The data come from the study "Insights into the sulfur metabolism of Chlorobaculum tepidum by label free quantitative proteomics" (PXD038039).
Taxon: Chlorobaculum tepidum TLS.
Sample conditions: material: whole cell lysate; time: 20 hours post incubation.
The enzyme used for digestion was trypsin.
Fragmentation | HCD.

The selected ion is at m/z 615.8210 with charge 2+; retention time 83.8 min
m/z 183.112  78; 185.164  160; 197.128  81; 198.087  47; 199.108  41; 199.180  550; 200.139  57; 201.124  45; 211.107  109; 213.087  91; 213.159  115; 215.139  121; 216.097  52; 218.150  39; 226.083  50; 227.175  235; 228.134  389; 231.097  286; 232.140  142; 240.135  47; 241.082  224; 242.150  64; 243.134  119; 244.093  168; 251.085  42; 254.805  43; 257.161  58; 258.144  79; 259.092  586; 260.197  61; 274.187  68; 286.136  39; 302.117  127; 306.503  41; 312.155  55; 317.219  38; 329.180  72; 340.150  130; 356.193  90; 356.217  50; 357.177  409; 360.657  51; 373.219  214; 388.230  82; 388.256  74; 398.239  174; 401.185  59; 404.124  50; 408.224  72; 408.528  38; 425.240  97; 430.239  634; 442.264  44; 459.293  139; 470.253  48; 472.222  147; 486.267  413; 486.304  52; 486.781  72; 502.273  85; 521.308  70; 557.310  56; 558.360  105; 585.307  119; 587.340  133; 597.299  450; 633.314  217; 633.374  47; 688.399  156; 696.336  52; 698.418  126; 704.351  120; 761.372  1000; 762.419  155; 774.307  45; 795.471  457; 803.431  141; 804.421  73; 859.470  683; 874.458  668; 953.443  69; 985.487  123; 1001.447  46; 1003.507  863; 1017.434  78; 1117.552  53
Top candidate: LNELGAMNGVGR
Estimated confidence: 90%
PTMs: none | Error: +7.1 ppm | Explained intensity: 33% | Bond coverage: 9 of 11 | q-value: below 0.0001 | Source protein: Argininosuccinate synthase (argG, Q8KDE0) | Residues: 246-257 | Organism: Chlorobaculum tepidum | Observed mass: 1229.627 Da | Order not shown by the fragments: G9-V10, G11-R12
Fragment ions:
200.139,a2
211.107,b2-NH3
228.134,b2
232.140,y2
242.150,internal LGA
329.180,a3
340.150,b3-NH3
357.177,b3
388.230,y4
502.273,y5
633.314,y6
704.351,y7
761.372,y8
874.458,y9
985.487,y10-H2O
1003.507,y10
1117.552,y11
Probable second peptide in the scan: EELPGM(ox)VALQK/2 at m/z 615.83, with b2 259.092, y3 388.256, y4 459.293, y5 558.360, y7 762.419, y8 859.470